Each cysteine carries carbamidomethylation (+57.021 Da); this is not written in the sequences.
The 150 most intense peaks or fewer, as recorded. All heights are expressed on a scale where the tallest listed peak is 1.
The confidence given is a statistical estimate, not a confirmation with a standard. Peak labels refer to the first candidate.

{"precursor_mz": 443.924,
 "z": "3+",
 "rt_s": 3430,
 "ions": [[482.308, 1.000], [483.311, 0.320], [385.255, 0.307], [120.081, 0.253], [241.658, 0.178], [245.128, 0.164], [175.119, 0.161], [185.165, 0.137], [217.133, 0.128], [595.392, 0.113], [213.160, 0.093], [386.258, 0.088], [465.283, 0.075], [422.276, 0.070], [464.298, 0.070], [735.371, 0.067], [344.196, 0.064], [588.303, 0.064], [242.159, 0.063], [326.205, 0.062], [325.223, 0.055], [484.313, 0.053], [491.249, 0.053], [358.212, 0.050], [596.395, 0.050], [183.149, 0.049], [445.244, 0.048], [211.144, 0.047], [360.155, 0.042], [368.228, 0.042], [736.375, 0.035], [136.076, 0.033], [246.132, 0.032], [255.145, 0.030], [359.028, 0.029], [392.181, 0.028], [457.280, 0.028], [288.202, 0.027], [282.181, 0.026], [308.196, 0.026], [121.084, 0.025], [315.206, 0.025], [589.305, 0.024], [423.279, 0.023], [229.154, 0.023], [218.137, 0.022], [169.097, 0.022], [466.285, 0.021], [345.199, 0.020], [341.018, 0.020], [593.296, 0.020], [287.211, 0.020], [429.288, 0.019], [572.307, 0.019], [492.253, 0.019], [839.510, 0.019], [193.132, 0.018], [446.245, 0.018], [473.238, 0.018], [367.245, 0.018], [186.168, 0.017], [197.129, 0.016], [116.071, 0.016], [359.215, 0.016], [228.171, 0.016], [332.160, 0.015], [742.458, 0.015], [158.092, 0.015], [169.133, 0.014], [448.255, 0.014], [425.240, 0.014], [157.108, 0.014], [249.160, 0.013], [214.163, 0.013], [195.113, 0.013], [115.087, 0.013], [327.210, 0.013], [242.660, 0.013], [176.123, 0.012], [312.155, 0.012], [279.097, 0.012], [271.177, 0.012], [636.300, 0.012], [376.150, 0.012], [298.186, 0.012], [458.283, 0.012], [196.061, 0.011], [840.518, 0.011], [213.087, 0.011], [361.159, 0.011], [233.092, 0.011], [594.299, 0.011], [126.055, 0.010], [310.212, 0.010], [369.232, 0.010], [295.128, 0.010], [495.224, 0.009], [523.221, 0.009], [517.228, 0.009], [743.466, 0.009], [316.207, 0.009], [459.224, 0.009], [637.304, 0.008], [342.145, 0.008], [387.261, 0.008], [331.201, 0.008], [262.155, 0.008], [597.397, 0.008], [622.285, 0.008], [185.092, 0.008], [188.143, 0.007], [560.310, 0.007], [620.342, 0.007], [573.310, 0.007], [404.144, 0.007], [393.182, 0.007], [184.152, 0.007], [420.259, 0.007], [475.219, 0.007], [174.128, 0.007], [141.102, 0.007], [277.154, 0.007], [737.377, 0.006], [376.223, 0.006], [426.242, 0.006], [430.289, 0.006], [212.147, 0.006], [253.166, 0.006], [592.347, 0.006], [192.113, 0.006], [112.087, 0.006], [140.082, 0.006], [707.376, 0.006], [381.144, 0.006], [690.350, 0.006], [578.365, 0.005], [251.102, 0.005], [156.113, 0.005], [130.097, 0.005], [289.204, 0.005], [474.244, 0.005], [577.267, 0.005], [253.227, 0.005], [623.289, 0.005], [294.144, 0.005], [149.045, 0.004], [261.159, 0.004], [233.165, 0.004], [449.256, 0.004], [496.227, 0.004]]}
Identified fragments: immonium R-NH3 = 112.087 | immonium F = 120.081 | immonium F+i = 121.084 | immonium Y = 136.076 | y1-H2O = 157.108 | y1-NH3 = 158.092 | y1 = 175.119 | y1+i = 176.123 | int(LP-CO) = 183.149 | int(LP-CO)+i = 184.152 | int(DP-CO) = 185.092 | a2 = 185.165 | a2+i = 186.168 | y3(2+) = 193.132 | int(PP) = 195.113 | int(LP) = 211.144 | int(LP)+i = 212.147 | int(DP) = 213.087 | b2 = 213.160 | b2+i = 214.163 | int(PF-CO) = 217.133 | int(PF-CO)+i = 218.137 | int(FL-CO) = 233.165 | y4(2+) = 241.658 | y4(2+)+i = 242.159 | y4(2+)+2i = 242.660 | int(PF) = 245.128 | int(PF)+i = 246.132 | int(LY-CO) = 249.160 | int(YD-CO) = 251.102 | int(FL) = 261.159 | y2-NH3 = 271.177 | int(LY) = 277.154 | int(YD) = 279.097 | y2 = 288.202 | y2+i = 289.204 | int(LPP) = 308.196 | b3-H2O = 358.212 | b3-H2O+i = 359.215 | int(DPF) = 360.155 | int(DPF)+i = 361.159 | y3-H2O = 367.245 | y3-NH3 = 368.228 | y3-NH3+i = 369.232 | int(YDP) = 376.150 | b3 = 376.223 | y3 = 385.255 | y3+i = 386.258 | y3+2i = 387.261 | int(LYD) = 392.181 | int(LYD)+i = 393.182 | y7(2+) = 420.259 | y4-H2O = 464.298 | y4-NH3 = 465.283 | y4-NH3+i = 466.285 | b4-H2O = 473.238 | b4-H2O+i = 474.244 | y4 = 482.308 | y4+i = 483.311 | y4+2i = 484.313 | b4 = 491.249 | b4+i = 492.253 | int(YDPF) = 523.221 | a5 = 560.310 | y5-NH3 = 578.365 | b5 = 588.303 | b5+i = 589.305 | y5 = 595.392 | y5+i = 596.395 | y5+2i = 597.397 | a6 = 707.376 | b6 = 735.371 | b6+i = 736.375 | b6+2i = 737.377 | y6 = 742.458 | y6+i = 743.466 | y7 = 839.510 | y7+i = 840.518
Possible sequences: {"VLYDPFLPPLR": 0.99}
Bonds covered: 9 of 10
Source protein: Carbonic anhydrase-related protein 11 (CA11, O75493)
Protein positions: 78-88
Precursor neutral mass: 1328.750 Da
Residues whose order the peaks leave open: V1-L2

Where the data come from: Species of origin: Homo sapiens. Digest: trypsin. Fragmentation | HCD.